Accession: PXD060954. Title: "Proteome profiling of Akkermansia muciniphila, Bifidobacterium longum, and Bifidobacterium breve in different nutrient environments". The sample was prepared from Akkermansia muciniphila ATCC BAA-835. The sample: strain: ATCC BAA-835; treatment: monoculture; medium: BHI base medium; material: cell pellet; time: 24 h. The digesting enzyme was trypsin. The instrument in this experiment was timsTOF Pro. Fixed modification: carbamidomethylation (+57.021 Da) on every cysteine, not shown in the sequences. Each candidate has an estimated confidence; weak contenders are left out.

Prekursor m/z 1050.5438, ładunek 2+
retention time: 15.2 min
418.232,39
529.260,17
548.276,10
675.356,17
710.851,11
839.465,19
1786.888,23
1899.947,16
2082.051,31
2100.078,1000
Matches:
#1 TVLLNVDNDEQAIKEPSSK	toss-up
Precursor neutral mass: 2099.073 Da
Peak labels:
y4	418.232
y6	675.356
y16	1786.888
y17	1899.947
y5-H2O	529.260
parent	2100.078